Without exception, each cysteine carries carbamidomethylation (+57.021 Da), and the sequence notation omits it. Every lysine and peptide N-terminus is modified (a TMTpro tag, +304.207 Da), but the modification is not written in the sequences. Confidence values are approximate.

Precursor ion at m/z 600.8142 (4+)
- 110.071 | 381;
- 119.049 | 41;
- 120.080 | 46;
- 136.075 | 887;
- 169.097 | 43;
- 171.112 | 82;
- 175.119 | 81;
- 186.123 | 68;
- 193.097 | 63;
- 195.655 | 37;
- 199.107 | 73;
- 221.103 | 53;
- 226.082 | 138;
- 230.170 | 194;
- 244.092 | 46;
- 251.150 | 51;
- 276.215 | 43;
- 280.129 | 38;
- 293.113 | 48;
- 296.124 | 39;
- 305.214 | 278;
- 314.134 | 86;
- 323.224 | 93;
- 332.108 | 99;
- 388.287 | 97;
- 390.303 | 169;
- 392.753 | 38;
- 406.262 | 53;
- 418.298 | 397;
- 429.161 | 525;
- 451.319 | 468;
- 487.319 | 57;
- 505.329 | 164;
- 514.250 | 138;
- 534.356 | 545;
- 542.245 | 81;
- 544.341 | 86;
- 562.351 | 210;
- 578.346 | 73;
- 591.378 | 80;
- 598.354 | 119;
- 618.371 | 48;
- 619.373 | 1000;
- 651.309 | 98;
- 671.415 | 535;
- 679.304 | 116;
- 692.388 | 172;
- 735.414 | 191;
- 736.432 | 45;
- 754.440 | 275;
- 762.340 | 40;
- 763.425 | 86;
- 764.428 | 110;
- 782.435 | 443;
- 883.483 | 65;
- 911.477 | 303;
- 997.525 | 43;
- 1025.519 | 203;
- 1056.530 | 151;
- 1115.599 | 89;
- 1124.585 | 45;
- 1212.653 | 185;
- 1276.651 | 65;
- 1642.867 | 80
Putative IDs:
1. ISGGYENVPTDDIHM(+15.99)K (confidence 0.99)
Mods: oxidation on M15; Chemical formula: C92[13C]14H168N22[15N]4O34S; Calculated monoisotopic mass: 2399.2288 Da; Error: -0.5 ppm; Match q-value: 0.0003; Protein: Procollagen-lysine,2-oxoglutarate 5-dioxygenase 2 (Plod2, Q9R0B9); Location: 599-614; Organism: Mus musculus; Observed mass: 2399.228 Da
Fragment assignments: 451.319 -> y1 | 598.354 -> y2 | 735.414 -> y3 | 1276.651 -> y8 | 418.298 -> b1 | 505.329 -> b2 | 562.351 -> b3 | 619.373 -> b4 | 782.435 -> b5 | 911.477 -> b6 | 1025.519 -> b7 | 1124.585 -> b8 | 671.415 -> y3-CH4SO | 1115.599 -> y7-CH4SO | 1212.653 -> y8-CH4SO | 487.319 -> b2-H2O | 544.341 -> b3-H2O | 764.428 -> b5-H2O | 390.303 -> a1 | 534.356 -> a3 | 591.378 -> a4 | 754.440 -> a5 | 883.483 -> a6 | 997.525 -> a7 | 171.112 -> int(PT-CO) | 199.107 -> int(PT) | 226.082 -> int(EN-H2O) | 244.092 -> int(EN) | 251.150 -> int(IH) | 293.113 -> int(YE) | 296.124 -> int(PTD-H2O) | 314.134 -> int(PTD) | 332.108 -> int(TDD) | 429.161 -> int(PTDD) | 542.245 -> int(PTDDI) | 679.304 -> int(PTDDIH) | 110.071 -> immonium H | 136.075 -> immonium Y | 305.214 -> intact tag

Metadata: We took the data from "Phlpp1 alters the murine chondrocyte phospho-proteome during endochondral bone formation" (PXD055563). The origin of the sample is Mus musculus. The sample: material: chondrocytes; extract: total protein (unenriched); fraction: 10. Digestion: trypsin. Measurements were performed with Orbitrap Fusion Lumos as the instrument.